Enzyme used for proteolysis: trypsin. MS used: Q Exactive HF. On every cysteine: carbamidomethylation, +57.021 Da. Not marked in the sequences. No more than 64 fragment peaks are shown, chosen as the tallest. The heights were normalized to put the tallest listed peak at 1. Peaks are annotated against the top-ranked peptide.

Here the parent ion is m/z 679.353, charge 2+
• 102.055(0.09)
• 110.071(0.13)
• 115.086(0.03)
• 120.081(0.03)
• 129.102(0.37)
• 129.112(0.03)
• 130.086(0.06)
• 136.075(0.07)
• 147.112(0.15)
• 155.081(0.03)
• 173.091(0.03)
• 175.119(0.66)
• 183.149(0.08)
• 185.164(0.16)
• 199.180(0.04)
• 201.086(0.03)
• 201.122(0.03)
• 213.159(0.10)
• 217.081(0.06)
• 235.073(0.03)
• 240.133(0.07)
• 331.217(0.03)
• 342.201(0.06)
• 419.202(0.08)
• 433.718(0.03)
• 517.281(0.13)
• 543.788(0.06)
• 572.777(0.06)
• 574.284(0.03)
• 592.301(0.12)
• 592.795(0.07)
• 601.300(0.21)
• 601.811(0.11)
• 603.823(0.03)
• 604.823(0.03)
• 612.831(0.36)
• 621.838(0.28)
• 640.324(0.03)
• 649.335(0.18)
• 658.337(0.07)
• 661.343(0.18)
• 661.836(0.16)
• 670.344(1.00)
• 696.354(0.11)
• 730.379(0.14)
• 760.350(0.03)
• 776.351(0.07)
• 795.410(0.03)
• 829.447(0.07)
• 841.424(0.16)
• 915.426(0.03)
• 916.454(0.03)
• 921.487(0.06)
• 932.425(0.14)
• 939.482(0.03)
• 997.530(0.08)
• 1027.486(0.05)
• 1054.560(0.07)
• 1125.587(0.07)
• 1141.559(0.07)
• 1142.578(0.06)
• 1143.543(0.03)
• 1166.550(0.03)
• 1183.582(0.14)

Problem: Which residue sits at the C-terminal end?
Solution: R = arginine.

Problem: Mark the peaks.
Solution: y1 = 175.119, y2 = 331.217, y4 = 517.281, y8 = 939.482, y10^2+ = 621.838, b3 = 419.202, b7 = 841.424, b9 = 1027.486, b10 = 1183.582, b10^2+ = 592.301, y8-H2O = 921.487, y10-H2O^2+ = 612.831, b10-NH3 = 1166.550, prec-H2O^2+ = 670.344, imm(E) = 102.055, imm(F) = 120.081, imm(R) = 129.112

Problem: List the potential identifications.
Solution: DFRPLPDGERR (95%)

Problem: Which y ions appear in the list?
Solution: y1, y2, y4, y8 and y10.

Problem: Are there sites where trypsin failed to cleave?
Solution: The enzyme failed to cut after R10, giving a count of 1.

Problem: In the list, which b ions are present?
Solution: b3, b7, b9 and b10.